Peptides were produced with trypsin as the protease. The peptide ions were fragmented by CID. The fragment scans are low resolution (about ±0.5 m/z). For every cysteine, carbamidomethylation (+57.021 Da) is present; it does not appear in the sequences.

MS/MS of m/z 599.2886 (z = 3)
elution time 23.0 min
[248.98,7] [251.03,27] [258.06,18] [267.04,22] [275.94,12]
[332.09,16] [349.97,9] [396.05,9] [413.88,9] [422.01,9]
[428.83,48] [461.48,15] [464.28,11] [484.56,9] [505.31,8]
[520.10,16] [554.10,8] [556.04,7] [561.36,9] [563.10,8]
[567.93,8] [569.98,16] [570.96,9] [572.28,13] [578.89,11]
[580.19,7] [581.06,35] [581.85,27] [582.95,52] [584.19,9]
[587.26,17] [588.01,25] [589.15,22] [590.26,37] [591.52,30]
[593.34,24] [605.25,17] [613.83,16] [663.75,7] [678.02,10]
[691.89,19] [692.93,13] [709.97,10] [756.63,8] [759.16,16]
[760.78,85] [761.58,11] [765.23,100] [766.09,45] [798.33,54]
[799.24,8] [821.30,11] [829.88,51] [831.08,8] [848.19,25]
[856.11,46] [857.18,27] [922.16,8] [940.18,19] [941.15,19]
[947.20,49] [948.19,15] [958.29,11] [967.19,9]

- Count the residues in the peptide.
  Peptide length = 16 residues.

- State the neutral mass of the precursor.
  1794.844 Da, calculated as (m/z − 1.00728) × 3.

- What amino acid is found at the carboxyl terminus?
  K (lysine).

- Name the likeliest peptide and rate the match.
  HEFSSPPSAPPKEEEK
Assignment confidence: confident
Alternatives: n/a

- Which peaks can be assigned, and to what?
  b2-18 248.98; b4^2 251.03; b2 267.04; y2 275.94; b3-18 396.05; b3 413.88; y7^2 428.83; b9-18^2 or y13^3 461.48; y8^2 464.28; y10^2 556.04; b11^2 567.93; b5-18 569.98; b5 588.01; p-18^3 593.34; y13^2 691.89; y6 759.16; b14^2 760.78; y14^2 765.23; y15^2 829.88; y7 856.11; y7 13C 857.18; b9-18 922.16; b9 940.18